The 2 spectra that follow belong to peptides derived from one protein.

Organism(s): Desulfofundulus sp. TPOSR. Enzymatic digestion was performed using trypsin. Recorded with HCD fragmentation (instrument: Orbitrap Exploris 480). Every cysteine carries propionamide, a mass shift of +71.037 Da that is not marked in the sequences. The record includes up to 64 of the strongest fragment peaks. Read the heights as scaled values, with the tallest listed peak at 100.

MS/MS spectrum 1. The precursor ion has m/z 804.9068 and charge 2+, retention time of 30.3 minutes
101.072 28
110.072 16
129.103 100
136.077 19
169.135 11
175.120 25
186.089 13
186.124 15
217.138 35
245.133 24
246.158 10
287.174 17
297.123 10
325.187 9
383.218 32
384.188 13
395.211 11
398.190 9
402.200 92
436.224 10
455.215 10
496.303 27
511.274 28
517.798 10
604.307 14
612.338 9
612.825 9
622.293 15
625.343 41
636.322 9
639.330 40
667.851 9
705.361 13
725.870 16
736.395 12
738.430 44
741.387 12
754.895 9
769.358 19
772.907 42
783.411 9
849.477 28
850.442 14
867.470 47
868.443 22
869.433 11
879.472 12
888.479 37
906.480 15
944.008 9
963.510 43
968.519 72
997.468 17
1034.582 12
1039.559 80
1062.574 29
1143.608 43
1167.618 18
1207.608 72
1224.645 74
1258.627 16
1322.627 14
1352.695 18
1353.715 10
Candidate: TGKDPLEVFEQAM[+15.9949]K
Confidence: 0.99
Explained peaks: y5 at 622.29, y6 at 769.36, y8 at 997.47, y10 at 1207.61, y10²⁺ at 604.31, y11 at 1322.63, y12²⁺ at 725.87, b3 at 287.17, b4 at 402.20, b6 at 612.34, b7 at 741.39, y1-H2O at 129.10, y6-CH4SO at 705.36, y10-CH4SO at 1143.61, b4-H2O at 384.19, prec-CH4SO²⁺ at 772.91, imm(Q) at 101.07
Probable second peptide in the scan: IM[+15.9949]LHQPLGGVQGQATEIEIHAR (3+), giving y1 at 175.12, y2 at 246.16, y3 at 383.22, y4 at 496.30, b4 at 511.27, y5 at 625.34, b5 at 639.33, y6 at 738.43, y7 at 867.47, b9 at 963.51, y8 at 968.52, y9 at 1039.56, y10 at 1167.62, y11 at 1224.65, y12 at 1352.70

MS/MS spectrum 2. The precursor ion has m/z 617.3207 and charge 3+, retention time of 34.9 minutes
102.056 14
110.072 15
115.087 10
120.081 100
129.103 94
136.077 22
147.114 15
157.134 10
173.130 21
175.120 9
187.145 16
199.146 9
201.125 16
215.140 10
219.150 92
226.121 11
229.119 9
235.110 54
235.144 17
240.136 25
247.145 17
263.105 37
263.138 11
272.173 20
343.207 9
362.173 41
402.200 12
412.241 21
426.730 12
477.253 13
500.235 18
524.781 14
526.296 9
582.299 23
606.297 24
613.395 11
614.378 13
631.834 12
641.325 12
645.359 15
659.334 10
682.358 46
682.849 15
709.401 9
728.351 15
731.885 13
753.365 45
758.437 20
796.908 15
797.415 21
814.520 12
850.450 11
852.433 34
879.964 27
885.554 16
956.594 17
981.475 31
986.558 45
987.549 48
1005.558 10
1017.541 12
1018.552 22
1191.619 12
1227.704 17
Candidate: EKTGKDPLEVFEQAMK
Confidence: 0.99
Explained peaks: y1 at 147.11, y4 at 477.25, y5 at 606.30, y6 at 753.37, y7 at 852.43, y8 at 981.48, y10 at 1191.62, y14²⁺ at 796.91, b6 at 659.33, y1-H2O at 129.10, b2-H2O at 240.14, b5-H2O at 526.30, b6-H2O at 641.33, b8-NH3²⁺ at 426.73, a1 at 102.06, internal TGKD at 402.20, imm(F) at 120.08, y14²⁺ iso1 at 797.42

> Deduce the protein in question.
Small ribosomal subunit protein uS7 (rpsG, A0A1M6LYQ8, Desulfofundulus thermosubterraneus).

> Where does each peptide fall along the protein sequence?
EKTGKDPLEVFEQAMK (52-67), TGKDPLEVFEQAMK (54-67).

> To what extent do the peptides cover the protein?
The protein has 156 residues and they cover 16 of them (10%).